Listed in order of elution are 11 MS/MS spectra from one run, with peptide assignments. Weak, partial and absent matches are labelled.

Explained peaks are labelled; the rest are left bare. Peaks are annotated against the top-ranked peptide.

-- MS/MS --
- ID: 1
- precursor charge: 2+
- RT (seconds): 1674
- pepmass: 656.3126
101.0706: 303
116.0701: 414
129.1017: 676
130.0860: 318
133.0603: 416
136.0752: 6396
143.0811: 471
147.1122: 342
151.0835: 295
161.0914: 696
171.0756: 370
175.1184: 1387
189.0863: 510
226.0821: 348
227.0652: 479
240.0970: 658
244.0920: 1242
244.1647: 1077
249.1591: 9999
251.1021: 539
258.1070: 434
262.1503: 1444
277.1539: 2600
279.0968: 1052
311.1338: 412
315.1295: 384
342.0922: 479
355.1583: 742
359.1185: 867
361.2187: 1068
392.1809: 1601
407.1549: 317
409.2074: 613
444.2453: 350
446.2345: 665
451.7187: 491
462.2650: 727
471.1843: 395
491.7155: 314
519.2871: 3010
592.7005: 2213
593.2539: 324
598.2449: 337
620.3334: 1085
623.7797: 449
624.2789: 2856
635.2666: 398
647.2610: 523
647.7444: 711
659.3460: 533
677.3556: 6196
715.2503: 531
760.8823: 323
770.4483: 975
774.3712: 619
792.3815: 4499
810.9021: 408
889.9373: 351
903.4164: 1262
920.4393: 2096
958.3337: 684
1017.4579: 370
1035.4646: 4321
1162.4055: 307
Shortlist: unassigned

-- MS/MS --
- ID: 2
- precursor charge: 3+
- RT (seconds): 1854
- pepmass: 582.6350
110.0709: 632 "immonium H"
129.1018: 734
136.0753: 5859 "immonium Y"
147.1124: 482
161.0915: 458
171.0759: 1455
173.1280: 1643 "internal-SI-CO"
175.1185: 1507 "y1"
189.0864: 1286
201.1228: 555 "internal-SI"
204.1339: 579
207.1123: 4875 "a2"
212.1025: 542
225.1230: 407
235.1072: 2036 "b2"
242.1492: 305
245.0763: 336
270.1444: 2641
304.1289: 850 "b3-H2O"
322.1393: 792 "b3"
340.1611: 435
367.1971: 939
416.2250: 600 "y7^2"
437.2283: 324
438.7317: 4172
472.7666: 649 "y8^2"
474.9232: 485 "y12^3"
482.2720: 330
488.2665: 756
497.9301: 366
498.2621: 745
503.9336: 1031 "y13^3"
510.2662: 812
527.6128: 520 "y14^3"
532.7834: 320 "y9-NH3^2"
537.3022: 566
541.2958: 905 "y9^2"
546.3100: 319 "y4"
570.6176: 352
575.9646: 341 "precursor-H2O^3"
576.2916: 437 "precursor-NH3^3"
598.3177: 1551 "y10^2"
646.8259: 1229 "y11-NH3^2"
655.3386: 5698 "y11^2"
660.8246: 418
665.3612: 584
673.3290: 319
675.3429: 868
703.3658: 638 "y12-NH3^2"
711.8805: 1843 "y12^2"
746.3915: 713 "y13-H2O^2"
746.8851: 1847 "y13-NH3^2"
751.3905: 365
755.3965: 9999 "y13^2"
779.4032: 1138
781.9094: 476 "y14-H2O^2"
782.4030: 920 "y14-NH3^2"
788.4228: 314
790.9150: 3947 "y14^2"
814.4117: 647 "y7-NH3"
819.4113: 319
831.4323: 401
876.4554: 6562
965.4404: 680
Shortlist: {"YASINNHLGVEQSRR picked at isotope +2": 0.99}

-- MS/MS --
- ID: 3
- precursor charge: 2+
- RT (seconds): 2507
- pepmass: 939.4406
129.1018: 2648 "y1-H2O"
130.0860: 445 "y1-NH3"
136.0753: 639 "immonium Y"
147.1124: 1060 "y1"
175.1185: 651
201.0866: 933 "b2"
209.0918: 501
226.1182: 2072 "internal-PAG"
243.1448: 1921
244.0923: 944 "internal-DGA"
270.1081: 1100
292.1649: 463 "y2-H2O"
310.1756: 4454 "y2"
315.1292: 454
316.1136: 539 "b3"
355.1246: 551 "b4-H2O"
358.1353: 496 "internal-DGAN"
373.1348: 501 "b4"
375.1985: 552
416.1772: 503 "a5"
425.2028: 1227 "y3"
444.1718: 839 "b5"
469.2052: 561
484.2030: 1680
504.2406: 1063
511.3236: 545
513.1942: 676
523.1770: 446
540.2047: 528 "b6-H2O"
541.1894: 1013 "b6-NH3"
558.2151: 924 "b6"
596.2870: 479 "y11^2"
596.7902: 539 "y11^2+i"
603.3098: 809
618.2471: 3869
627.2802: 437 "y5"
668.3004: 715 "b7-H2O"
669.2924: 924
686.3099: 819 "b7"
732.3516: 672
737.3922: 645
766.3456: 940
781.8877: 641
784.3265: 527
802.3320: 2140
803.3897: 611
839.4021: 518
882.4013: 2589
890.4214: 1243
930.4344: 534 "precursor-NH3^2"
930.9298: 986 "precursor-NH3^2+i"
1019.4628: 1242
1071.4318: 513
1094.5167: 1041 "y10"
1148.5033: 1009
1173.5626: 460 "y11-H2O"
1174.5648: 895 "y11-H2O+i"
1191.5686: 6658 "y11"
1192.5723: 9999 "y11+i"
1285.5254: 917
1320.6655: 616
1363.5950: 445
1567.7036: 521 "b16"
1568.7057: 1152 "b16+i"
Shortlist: {"AEDGANKPPAGELCVDYK picked at isotope +1": 0.99}

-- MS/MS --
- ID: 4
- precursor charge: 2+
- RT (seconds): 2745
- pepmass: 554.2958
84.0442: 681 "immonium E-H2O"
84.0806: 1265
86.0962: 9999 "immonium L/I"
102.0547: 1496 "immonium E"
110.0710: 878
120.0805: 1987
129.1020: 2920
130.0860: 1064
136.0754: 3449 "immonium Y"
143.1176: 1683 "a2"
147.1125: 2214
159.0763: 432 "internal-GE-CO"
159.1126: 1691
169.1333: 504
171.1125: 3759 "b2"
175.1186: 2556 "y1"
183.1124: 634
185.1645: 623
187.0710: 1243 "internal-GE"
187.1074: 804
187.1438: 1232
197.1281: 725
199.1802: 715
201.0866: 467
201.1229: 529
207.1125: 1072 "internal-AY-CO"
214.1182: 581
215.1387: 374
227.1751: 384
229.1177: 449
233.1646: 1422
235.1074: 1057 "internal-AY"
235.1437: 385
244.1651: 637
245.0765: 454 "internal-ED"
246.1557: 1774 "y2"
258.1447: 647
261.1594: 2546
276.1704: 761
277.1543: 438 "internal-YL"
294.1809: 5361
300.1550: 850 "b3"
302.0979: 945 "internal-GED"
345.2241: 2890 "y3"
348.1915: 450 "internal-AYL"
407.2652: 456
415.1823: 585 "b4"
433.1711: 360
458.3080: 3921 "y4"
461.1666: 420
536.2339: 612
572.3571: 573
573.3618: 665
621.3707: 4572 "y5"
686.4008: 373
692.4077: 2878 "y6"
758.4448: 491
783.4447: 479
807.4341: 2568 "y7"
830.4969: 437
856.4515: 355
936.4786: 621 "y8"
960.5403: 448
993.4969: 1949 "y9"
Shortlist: {"LGEDAYLVAR picked at isotope +1": 0.99}

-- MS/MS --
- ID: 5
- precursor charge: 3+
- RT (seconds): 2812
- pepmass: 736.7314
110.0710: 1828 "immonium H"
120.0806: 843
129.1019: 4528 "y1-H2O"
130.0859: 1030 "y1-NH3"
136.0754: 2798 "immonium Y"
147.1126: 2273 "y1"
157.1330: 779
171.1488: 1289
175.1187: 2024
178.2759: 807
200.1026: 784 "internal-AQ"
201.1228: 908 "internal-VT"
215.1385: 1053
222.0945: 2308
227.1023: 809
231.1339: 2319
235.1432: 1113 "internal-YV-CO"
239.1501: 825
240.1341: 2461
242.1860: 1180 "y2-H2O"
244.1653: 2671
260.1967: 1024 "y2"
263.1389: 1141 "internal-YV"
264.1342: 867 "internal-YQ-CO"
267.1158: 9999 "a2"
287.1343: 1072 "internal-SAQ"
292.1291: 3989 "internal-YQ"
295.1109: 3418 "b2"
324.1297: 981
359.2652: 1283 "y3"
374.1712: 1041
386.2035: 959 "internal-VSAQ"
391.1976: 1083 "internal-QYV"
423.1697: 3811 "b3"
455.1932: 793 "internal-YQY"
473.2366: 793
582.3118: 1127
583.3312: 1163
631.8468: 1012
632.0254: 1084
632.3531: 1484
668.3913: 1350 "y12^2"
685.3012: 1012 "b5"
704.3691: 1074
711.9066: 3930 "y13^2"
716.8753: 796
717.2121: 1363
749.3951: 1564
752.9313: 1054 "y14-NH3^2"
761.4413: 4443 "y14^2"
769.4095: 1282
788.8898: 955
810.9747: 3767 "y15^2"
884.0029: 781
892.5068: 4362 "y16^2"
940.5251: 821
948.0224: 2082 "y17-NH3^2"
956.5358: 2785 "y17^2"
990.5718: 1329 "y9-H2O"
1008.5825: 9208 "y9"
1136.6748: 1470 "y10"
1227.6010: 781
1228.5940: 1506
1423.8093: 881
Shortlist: {"MYQYVVSAQKPTNVTHVLK picked at isotope +2": 0.99}

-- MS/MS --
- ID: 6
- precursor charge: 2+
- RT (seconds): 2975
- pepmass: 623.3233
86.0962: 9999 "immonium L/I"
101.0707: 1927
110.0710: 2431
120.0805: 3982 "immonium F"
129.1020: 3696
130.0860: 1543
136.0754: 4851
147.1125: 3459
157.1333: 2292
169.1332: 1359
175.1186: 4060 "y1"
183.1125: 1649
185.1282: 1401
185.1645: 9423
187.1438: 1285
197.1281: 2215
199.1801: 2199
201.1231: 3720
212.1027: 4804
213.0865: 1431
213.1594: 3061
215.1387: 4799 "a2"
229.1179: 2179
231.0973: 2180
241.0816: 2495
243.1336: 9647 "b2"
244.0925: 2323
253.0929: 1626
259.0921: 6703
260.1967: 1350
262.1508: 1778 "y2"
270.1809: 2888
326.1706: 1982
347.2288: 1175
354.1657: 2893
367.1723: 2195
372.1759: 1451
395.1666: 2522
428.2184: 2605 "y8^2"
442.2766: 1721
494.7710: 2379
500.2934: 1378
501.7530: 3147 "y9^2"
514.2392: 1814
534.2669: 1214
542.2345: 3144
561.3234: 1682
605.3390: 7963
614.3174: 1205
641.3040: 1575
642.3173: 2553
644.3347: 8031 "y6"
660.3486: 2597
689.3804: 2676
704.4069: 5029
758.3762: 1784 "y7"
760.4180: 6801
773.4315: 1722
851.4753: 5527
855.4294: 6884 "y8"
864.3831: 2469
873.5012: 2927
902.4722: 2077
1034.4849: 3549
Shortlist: {"IEFPNPGVESR picked at isotope +1": 0.90}

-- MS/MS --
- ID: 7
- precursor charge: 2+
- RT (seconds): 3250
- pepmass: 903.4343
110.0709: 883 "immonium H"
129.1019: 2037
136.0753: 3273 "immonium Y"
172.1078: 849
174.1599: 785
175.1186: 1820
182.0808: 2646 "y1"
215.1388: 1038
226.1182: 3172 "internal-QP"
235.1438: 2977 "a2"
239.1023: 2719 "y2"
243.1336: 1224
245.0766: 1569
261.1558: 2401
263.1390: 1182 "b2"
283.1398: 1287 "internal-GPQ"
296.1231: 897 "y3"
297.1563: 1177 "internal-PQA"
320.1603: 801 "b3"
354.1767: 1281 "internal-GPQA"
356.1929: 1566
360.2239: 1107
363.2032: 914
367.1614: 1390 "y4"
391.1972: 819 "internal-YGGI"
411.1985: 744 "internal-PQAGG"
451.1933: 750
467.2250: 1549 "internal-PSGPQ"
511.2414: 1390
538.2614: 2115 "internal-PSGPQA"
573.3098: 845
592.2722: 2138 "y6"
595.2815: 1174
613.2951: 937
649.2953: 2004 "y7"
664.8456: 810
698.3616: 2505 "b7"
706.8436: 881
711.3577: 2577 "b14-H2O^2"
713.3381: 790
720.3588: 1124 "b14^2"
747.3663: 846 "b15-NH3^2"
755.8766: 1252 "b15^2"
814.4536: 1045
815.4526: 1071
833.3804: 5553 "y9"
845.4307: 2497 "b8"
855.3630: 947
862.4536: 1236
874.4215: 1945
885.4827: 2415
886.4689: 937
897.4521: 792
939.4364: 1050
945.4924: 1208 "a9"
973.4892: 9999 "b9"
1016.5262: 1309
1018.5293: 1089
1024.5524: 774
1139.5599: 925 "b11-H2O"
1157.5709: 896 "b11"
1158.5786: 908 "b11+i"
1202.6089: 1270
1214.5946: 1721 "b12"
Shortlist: {"VYGGIAHFQPSGPQAGGY": 0.99}

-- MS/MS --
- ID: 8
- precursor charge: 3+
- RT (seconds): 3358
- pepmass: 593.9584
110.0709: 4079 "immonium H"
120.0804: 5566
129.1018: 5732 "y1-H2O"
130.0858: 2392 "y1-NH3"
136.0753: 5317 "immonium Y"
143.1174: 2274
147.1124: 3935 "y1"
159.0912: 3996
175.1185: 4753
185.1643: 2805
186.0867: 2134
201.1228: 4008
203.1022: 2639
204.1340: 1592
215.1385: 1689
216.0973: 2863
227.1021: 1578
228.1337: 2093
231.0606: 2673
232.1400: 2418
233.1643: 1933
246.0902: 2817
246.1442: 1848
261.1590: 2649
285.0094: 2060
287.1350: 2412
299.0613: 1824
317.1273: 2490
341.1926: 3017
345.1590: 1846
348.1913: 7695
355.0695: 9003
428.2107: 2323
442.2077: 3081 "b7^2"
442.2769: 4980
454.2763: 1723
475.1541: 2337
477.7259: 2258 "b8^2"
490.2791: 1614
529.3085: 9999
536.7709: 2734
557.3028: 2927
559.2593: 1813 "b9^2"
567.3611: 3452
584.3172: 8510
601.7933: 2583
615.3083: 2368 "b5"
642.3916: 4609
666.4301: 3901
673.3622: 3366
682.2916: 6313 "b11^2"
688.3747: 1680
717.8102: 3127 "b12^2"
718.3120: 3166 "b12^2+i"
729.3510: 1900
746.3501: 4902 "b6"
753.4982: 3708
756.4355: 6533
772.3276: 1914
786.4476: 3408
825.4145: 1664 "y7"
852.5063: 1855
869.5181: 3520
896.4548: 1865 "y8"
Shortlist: {"SRLEEMHAYMDAVVK picked at isotope +1": 0.99}

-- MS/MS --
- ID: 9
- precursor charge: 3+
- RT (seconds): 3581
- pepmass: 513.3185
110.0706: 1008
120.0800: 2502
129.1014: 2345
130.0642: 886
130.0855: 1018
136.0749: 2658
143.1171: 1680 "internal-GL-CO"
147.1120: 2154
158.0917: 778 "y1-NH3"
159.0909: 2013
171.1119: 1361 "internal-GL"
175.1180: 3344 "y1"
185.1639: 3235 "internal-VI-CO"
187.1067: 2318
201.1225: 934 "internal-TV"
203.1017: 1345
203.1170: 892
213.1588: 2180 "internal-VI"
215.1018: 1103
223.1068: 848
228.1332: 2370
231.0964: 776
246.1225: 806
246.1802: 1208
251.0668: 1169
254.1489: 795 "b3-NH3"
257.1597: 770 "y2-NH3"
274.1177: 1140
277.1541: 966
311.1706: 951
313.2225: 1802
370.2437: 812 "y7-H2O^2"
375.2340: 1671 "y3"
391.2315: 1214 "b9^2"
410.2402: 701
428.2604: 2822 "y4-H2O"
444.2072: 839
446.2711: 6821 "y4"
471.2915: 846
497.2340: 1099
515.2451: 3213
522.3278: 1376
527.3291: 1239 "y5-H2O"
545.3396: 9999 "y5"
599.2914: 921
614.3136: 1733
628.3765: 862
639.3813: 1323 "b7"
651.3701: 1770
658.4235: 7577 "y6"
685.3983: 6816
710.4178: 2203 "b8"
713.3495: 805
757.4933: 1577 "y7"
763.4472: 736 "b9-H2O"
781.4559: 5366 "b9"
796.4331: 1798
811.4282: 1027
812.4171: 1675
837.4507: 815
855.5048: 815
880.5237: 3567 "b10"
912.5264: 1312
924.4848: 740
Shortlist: {"K(me)AGLAPSAAVIVATVR": 0.75, "none of these": 0.25}

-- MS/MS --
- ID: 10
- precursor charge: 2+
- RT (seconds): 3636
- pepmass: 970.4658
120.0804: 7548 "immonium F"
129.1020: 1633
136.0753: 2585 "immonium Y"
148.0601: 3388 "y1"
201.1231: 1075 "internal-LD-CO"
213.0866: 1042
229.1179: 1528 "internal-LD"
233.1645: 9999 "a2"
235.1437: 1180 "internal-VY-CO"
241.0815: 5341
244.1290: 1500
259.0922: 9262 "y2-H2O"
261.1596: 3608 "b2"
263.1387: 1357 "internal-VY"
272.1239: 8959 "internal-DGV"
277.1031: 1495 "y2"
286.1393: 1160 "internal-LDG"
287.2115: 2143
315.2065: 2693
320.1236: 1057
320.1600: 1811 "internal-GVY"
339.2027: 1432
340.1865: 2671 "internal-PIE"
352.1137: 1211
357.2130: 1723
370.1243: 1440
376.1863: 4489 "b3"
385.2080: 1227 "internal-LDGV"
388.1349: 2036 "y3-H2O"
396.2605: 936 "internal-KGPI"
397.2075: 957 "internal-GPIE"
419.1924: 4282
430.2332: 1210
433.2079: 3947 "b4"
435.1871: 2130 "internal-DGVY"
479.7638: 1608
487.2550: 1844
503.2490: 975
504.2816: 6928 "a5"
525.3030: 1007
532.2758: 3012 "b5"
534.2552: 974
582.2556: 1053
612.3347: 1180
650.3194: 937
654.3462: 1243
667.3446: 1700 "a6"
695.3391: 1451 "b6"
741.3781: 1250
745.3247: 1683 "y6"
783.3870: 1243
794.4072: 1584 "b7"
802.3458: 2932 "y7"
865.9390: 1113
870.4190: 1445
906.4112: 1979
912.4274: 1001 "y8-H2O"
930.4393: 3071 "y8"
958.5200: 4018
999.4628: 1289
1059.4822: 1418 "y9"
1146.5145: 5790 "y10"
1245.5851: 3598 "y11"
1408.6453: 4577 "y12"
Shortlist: {"FLDGVYVSEKGPIED(me)EE": 0.80, "FLDGVYVSEKGPIE(me)DEE": 0.10}
These differ only in where the modification sits.

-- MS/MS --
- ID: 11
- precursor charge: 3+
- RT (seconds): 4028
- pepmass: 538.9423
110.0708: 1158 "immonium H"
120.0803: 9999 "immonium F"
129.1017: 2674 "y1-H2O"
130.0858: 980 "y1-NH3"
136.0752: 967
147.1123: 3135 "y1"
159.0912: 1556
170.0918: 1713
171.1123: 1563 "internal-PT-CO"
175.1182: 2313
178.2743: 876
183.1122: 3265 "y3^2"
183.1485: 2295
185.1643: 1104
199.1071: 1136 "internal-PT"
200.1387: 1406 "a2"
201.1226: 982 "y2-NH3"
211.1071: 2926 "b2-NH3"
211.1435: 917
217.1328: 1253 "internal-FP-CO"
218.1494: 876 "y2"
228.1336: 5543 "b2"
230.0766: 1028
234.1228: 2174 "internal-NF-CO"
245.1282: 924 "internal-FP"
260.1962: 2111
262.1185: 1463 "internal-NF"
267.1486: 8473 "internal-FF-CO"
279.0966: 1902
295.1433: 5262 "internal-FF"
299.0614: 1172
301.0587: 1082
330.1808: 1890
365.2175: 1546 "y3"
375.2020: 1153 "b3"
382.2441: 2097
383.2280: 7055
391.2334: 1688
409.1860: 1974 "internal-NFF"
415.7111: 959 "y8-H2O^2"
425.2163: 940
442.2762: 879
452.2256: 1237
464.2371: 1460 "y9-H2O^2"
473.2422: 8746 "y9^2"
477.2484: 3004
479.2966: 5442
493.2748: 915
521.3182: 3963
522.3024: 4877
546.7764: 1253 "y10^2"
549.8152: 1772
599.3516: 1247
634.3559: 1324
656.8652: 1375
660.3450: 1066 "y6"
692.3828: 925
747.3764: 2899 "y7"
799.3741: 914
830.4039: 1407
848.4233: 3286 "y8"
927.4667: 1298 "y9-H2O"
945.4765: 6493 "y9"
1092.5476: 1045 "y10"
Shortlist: {"LNFFFPTSGHTFAK picked at isotope +1": 0.99}

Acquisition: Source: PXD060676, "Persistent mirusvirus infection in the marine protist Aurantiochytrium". Recorded for this sample: organism: Aurantiochytrium limacinum; strain: ATCC MYA-1381. The protein sample was treated with trypsin for digestion. Measured on Orbitrap Fusion Lumos (HCD).